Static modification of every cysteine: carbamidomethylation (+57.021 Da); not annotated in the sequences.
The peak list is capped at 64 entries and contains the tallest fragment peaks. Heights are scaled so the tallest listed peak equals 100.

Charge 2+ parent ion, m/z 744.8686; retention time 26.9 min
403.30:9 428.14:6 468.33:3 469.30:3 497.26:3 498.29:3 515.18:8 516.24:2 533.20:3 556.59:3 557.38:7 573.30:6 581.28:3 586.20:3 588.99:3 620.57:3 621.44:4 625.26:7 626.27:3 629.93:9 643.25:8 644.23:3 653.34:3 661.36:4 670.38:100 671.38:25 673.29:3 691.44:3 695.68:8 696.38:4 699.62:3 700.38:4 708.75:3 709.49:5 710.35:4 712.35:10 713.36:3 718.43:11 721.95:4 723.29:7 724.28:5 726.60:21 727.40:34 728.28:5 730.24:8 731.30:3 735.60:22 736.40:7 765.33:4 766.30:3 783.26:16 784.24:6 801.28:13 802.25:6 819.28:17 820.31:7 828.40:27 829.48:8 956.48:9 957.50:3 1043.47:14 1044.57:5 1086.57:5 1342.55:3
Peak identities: {"y4": 403.30, "b4-H2O": 428.14, "y5-H2O": 498.29, "b5-H2O": 515.18, "b5": 533.20, "y6": 573.30, "y13^2+": 629.93, "b6-H2O": 643.25, "y7-NH3": 653.34, "b6": 661.36, "y7": 670.38, "y7 isotope": 671.38, "b7-H2O": 730.24, "precursor-H2O^2+": 735.60, "b8-H2O": 801.28, "b8": 819.28, "b8 isotope": 820.31, "y9": 828.40, "y9 isotope": 829.48, "y10": 956.48, "y10 isotope": 957.50, "y11": 1043.47, "y11 isotope": 1044.57, "b11": 1086.57, "b14": 1342.55}
Likeliest peptide: ETSQSQSAPGLNAAK
P(correct): 0.99
PTMs: none; Calculated mass: 1487.7216 Da; Precursor error: +0.7 ppm; Bonds covered: 8 of 14; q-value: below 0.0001; Protein match: Septin-7 (CGI_10003886, K1PCA0); Location: 106-120; Organism: Magallana gigas; Measured neutral mass: 1487.723 Da; Order not shown by the fragments: E1-T2, S3-Q4, S7-A8, G10-L11, N12-A14

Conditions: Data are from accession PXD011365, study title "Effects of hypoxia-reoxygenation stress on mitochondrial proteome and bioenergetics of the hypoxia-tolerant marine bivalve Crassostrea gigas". The biological material was derived from Magallana gigas. Enzyme: trypsin. Fragmentation was done with CID. Fragment m/z values are accurate only to about 0.5.